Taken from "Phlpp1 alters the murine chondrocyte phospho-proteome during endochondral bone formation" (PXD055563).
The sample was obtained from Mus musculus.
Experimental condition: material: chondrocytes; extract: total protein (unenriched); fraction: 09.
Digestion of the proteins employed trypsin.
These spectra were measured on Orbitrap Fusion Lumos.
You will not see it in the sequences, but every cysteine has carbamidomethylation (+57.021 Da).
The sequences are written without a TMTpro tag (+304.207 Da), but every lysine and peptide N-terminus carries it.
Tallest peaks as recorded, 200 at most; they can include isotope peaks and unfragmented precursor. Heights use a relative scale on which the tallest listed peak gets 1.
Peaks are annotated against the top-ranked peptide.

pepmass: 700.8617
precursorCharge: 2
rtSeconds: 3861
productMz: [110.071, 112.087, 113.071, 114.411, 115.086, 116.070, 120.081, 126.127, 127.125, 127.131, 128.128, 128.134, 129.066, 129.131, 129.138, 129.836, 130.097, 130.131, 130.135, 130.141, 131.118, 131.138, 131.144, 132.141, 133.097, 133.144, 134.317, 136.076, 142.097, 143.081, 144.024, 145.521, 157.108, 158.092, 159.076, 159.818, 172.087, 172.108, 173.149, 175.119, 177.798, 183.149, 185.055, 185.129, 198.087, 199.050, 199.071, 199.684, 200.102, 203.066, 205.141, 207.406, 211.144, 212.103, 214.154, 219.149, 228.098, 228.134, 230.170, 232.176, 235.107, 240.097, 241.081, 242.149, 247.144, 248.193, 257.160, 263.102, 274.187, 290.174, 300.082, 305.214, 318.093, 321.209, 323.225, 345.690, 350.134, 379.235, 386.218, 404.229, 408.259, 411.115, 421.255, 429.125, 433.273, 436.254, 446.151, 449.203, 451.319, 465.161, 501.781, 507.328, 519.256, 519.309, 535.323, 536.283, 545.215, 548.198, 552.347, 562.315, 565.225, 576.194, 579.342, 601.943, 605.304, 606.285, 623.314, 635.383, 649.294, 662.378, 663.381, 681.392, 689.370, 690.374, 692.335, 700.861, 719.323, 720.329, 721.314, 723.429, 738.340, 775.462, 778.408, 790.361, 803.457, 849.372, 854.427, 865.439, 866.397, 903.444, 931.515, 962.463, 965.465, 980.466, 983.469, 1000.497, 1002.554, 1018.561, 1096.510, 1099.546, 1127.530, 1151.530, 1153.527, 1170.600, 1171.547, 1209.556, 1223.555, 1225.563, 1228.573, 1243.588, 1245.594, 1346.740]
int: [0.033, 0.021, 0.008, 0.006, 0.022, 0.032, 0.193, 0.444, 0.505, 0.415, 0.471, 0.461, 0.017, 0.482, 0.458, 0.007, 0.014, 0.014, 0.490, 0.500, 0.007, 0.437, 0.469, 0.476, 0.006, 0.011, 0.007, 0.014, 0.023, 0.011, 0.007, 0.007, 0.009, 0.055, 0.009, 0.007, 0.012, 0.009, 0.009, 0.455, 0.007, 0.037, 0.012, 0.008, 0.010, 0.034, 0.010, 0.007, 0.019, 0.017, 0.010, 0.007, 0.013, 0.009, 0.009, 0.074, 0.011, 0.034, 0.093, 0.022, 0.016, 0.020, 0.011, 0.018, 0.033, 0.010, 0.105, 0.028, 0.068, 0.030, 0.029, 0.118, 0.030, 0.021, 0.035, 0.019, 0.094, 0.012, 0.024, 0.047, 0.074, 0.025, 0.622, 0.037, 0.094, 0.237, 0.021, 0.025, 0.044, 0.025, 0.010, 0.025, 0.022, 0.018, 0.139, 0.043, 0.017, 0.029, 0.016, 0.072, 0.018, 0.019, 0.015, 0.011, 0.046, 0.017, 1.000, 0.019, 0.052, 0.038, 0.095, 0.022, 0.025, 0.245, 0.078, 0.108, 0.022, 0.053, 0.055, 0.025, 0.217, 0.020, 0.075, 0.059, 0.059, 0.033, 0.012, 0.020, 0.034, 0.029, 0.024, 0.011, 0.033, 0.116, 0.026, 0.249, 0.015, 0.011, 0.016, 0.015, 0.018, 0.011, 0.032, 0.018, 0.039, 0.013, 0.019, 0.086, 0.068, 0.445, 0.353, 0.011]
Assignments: 112.09 (imm(R-NH3)), 120.08 (imm(F)), 126.13 (reporter ion), 127.13 (reporter ion), 127.13 (reporter ion), 128.13 (reporter ion), 128.13 (reporter ion), 129.13 (reporter ion), 129.14 (reporter ion), 130.13 (reporter ion), 130.14 (reporter ion), 130.14 (reporter ion), 131.14 (reporter ion), 131.14 (reporter ion), 132.14 (reporter ion), 133.14 (reporter ion), 157.11 (y1-H2O), 158.09 (y1-NH3), 175.12 (y1), 185.06 (int(N[Deamidated]S-H2O)), 203.07 (int(N[Deamidated]S)), 219.15 (int(FV-CO)), 228.13 (int(VQ)), 235.11 (int(DF-CO)), 247.14 (int(FV)), 257.16 (y2-NH3), 263.10 (int(DF)), 274.19 (y2), 300.08 (int(N[Deamidated]SD-H2O)), 305.21 (whole tag), 318.09 (int(N[Deamidated]SD)), 350.13 (int(SDF)), 404.23 (y3-NH3), 408.26 (a1), 421.26 (y3), 436.25 (b1), 446.15 (int(QN[Deamidated]SD)), 449.20 (int(SDFV)), 465.16 (int(N[Deamidated]SDF)), 507.33 (a2), 519.26 (y4-NH3), 535.32 (b2), 536.28 (y4), 605.30 (y5-H2O), 606.29 (y5-NH3), 623.31 (y5), 635.38 (a3), 663.38 (b3), 700.86 (precursor++), 720.33 (y6-H2O), 721.31 (y6-NH3), 738.34 (y6), 778.41 (b4), 849.37 (y7-NH3), 865.44 (b5), 866.40 (y7), 962.46 (b6-H2O), 965.47 (y8), 980.47 (b6), 1099.55 (a7), 1127.53 (b7)
Candidates:
1. MVQN[Deamidated]SDFVR 0.99
Molecular formula: C54[13C]7H98N14[15N]2O19S | Theoretical neutral mass: 1399.7090 Da | Bonds covered: 8 of 8 | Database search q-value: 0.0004 | Organism: Mus musculus | Observed mass: 1399.709 Da